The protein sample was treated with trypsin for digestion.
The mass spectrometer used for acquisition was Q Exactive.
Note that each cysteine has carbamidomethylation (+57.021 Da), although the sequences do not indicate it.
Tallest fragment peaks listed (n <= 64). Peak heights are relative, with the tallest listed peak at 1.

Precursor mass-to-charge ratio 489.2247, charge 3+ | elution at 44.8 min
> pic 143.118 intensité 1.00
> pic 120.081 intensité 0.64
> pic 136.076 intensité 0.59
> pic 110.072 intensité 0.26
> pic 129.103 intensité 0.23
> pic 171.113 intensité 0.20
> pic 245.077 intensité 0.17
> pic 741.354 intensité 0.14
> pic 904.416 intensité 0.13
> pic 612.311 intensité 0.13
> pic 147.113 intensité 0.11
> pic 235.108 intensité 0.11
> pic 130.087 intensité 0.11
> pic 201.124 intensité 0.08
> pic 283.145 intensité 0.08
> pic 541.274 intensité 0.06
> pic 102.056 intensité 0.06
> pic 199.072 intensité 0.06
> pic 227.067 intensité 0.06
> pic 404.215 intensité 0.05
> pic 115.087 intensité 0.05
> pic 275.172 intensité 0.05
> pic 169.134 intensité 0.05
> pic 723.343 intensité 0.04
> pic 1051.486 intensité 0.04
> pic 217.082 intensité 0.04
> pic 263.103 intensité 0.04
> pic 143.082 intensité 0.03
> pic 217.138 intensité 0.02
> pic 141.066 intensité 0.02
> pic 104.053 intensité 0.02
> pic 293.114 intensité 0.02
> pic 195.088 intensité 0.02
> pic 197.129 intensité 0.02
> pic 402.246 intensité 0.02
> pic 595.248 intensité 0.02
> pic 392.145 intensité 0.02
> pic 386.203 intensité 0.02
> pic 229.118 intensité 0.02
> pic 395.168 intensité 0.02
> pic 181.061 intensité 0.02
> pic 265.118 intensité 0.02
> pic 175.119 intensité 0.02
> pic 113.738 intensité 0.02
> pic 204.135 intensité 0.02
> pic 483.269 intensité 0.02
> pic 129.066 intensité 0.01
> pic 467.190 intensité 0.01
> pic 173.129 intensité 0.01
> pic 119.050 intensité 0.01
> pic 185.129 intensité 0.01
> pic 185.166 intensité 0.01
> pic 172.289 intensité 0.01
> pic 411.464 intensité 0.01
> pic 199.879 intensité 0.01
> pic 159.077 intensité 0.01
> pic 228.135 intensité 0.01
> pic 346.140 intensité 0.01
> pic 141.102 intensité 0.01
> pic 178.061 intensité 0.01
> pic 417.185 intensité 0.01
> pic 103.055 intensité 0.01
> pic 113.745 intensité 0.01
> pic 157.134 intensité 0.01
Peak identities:
- 102.056: E immonium
- 110.072: H immonium
- 120.081: F immonium
- 129.066: int(GA)
- 129.103: y1-H2O
- 130.087: y1-NH3
- 136.076: Y immonium
- 143.118: a2
- 147.113: y1
- 171.113: b2
- 201.124: y2-NH3
- 217.082: int(ED-CO)
- 227.067: int(ED-H2O)
- 229.118: int(VE)
- 235.108: int(DF-CO)
- 245.077: int(ED)
- 263.103: int(DF)
- 265.118: int(YE-CO)
- 275.172: y3
- 293.114: int(YE)
- 386.203: y4-H2O
- 392.145: int(EDF)
- 395.168: int(AHEG)
- 404.215: y4
- 467.190: int(EAHE)
- 541.274: y5
- 612.311: y6
- 723.343: y7-H2O
- 741.354: y7
- 904.416: y8
- 1051.486: y9
Candidates, best first:
* AVEDFYEAHEGAK: confident
Chemical formula: C65H92N16O23
Theoretical neutral mass: 1464.6521 Da
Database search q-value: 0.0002
Measured neutral mass: 1464.652 Da
Residues whose order the peaks leave open: A1-V2, E3-D4, G11-A12